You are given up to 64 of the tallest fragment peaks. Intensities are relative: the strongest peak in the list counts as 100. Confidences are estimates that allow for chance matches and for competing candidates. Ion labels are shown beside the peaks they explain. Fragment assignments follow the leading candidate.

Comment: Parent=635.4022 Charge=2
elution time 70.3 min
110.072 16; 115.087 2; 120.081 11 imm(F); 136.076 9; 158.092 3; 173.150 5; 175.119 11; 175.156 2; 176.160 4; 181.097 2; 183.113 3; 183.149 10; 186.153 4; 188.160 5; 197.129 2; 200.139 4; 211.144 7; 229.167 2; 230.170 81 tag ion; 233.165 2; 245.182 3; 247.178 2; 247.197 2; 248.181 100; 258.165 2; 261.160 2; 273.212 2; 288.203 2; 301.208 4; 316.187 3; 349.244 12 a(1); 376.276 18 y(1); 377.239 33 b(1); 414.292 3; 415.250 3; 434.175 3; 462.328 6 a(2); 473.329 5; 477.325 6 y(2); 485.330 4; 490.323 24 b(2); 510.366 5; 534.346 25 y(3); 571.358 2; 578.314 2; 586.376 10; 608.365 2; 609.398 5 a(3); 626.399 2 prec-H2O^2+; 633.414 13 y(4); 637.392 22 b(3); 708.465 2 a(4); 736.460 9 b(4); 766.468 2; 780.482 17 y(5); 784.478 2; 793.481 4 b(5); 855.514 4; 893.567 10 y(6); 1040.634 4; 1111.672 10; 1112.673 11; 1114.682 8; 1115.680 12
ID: [TMT6plex]-FLFVGTK[TMT6plex]
Probability correct: 0.99
Mods: a TMT 6/10/11-plex tag on the N-terminus and a TMT 6/10/11-plex tag on K7 | Elemental formula: C57[13C]8H102N10[15N]2O13 | Monoisotopic mass: 1268.7898 Da | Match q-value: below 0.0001 | Observed mass: 1268.790 Da

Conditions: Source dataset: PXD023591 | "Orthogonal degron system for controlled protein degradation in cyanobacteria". In terms of species, the sample is from Synechococcus elongatus PCC 7942 = FACHB-805. Experimental condition: strain: PCC 7942; method: TMT labelling, nanoLC-MS/MS Q Exactive HF-X, HCD DDA; mixed conditions: uninduced, 2 h induced, 4 h induced degron system (3 replicates each). Digestion: trypsin.